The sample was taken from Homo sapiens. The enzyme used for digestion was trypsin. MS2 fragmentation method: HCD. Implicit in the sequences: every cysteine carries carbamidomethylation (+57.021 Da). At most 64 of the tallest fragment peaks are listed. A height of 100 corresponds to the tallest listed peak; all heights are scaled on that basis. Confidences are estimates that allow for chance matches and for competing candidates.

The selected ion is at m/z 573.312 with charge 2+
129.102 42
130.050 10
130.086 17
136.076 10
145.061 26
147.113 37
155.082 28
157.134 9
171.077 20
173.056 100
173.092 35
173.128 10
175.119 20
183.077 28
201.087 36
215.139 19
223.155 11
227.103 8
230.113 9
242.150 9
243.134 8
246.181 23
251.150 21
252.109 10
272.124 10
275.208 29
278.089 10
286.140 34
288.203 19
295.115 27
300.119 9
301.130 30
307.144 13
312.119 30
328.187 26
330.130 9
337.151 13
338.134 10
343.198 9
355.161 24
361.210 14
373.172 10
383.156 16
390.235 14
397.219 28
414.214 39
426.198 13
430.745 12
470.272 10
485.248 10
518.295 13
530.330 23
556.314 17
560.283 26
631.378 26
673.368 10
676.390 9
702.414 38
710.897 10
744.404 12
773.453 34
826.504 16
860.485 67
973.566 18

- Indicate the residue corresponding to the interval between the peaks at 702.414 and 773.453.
  That is a gap of 71.039, so it matches alanine (A) (residue mass 71.037).

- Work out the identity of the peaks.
  147.113 [y1 +K], 275.208 [y2 +K], 390.235 [y3 +D], 518.295 [y4 +Q], 631.378 [y5 +L], 702.414 [y6 +A], 773.453 [y7 +A], 860.485 [y8 +S], 430.745 [y8 2+], 973.566 [y9 +L], 173.056 [b1 +[Carbamyl]-E], 286.140 [b2 +L], 373.172 [b3 +S], 129.102 [y1-H2O], 130.086 [y1-NH3], 343.198 [y6-NH3 2+], 355.161 [b3-H2O], 426.198 [b4-H2O], 145.061 [a1], 230.113 [internal SAA]

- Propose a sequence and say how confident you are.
  * [Carbamyl]-ELSAALQDKK - 99%